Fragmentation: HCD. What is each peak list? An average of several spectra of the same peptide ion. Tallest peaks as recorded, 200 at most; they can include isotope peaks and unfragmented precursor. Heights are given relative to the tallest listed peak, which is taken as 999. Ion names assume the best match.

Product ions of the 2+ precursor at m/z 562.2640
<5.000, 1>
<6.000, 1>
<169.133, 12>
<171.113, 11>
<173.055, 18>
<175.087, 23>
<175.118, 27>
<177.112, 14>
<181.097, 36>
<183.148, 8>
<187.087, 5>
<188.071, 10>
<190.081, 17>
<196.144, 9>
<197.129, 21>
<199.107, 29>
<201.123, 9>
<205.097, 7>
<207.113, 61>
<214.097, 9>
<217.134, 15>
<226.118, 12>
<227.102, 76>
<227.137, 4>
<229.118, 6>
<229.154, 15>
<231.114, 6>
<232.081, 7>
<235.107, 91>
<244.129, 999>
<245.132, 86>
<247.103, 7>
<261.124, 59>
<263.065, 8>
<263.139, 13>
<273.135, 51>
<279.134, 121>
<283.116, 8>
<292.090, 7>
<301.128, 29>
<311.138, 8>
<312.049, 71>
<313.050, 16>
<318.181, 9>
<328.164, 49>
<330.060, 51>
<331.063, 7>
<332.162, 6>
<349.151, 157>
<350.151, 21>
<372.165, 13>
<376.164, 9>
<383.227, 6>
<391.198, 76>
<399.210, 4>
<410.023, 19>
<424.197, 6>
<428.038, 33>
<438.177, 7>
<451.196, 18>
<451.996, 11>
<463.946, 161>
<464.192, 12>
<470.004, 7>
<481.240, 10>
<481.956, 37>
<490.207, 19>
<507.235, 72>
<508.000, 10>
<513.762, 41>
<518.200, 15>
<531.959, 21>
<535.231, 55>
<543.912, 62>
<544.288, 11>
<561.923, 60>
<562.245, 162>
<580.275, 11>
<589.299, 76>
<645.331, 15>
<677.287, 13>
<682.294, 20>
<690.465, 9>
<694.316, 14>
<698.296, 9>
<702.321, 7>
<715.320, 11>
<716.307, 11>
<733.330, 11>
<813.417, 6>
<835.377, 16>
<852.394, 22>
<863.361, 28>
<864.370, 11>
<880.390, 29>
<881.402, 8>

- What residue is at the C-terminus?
  Q, that is, glutamine.

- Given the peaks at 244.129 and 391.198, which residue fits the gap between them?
  gap=147.069; residue=phenylalanine (F); residue mass=147.068

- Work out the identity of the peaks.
  244.13 (y2 +PQ), 391.20 (y3 +F), 589.30 (y5 +PT), 235.11 (b2 +YA), 349.15 (b3 +N), 535.23 (b4 +W), 733.33 (b6 +PT), 226.12 (y2-18), 227.10 (y2-17), 518.20 (b4-17), 715.32 (b6-18), 716.31 (b6-17), 207.11 (a2), 507.24 (a4), 171.11 (internal PT-28), 181.10 (internal PT-18), 199.11 (internal PT), 217.13 (internal FP-28), 245.13 (internal FP), 273.14 (internal NW-28), 301.13 (internal NW), 372.17 (internal ANW), 350.15 (b3 isotope)

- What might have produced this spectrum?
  {"YANWPTFPQ": "99%"}

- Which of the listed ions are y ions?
  y2, y3 and y5.

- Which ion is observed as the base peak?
  m/z 244.129 is labelled y2, which refers to the last 2 residues (PQ), charge 1+.

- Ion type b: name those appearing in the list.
  b2, b3, b4 and b6.

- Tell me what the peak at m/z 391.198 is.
  The signal at m/z 391.198 corresponds to y3, namely the last 3 residues (FPQ), charge 1+.